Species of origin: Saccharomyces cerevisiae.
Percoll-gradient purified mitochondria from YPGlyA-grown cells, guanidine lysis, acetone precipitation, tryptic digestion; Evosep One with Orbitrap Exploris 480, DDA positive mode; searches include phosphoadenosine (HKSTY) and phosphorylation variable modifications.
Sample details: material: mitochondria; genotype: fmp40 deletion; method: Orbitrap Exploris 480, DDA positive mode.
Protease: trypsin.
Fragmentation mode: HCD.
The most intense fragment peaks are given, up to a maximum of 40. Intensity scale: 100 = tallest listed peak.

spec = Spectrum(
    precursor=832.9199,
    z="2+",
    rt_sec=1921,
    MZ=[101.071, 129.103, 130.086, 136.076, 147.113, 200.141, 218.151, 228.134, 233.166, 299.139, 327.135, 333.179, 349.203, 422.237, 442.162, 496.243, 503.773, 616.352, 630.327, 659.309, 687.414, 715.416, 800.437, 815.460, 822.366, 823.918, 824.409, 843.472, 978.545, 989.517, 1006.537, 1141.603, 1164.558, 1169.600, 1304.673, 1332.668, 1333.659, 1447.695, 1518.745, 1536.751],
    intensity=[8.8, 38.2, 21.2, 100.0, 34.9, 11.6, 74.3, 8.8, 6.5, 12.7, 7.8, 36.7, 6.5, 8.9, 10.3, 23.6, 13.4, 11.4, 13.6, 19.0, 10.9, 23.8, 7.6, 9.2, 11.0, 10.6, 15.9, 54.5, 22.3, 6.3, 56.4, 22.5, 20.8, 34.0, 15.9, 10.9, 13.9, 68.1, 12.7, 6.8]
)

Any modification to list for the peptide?
No, there is none to report.

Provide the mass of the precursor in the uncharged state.
Mass (neutral) 1663.825 Da, computed as (m/z − 1.00728) × 2.

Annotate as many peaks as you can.
136.08 -> immonium Y | 218.15 -> y2 | 1447.70 -> b12 | 1006.54 -> b9 | 843.47 -> b8 | 129.10 -> y1-H2O | 333.18 -> y3 | 147.11 -> y1 | 1169.60 -> b10 | 715.42 -> b7 | 496.24 -> y4 | 1141.60 -> a10 | 978.55 -> a9 | 130.09 -> y1-NH3 | 659.31 -> y5 | 1304.67 -> a11 | 824.41 -> p-NH3 2+ | 503.77 -> b9 2+ | 1518.75 -> b13 | 299.14 -> internal-YY-CO | 200.14 -> y2-H2O | 616.35 -> b6 | 822.37 -> y6 | 1332.67 -> b11 | 687.41 -> a7 | 823.92 -> p-H2O 2+ | 442.16 -> internal-YYD | 422.24 -> b8 2+ | 101.07 -> immonium Q | 228.13 -> internal-VQ | 327.14 -> internal-YY | 349.20 -> b7-H2O 2+ | 989.52 -> b9-NH3

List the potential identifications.
RLSTASVQYYYDAK
Confidence: 0.99
Not ruled out: -